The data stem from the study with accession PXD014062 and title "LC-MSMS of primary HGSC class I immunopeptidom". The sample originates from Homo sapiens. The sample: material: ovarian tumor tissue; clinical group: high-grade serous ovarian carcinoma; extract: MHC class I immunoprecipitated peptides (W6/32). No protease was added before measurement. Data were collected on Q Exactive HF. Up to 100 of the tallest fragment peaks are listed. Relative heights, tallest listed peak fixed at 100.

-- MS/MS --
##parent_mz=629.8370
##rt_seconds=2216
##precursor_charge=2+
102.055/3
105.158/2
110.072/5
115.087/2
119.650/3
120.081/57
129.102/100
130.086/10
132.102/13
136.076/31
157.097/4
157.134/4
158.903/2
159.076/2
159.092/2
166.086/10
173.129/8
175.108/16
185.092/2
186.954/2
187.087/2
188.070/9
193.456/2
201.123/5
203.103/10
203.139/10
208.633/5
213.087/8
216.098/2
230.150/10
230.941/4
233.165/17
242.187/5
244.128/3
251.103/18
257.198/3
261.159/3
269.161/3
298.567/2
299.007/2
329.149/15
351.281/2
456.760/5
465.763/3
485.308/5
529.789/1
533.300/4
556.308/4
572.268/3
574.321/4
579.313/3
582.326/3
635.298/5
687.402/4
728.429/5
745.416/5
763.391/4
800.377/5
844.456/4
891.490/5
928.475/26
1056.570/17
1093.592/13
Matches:
1) TTKKDLKDYF - 0.99
Modified residues: none
Theoretical neutral mass: 1257.6605 Da
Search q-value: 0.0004
Protein: Heterogeneous nuclear ribonucleoprotein D0 (HNRNPD, Q14103)
Taxon: Homo sapiens
Order taken from the database: K7-D8
Annotated peaks:
120.081: immonium F
136.076: immonium Y
166.086: y1+
175.108: a2+
185.092: b2-H2O+
203.103: b2+
230.150: int TK
242.187: int LK
244.128: int KD
257.198: int KK
329.149: y2+
456.760: b8-H2O++
465.763: b8++
485.308: int KKDL
556.308: b5-H2O+
572.268: y4+
574.321: b5+
579.313: y9++
687.402: b6+
800.377: y6+
928.475: y7+
1056.570: y8+
1093.592: b9+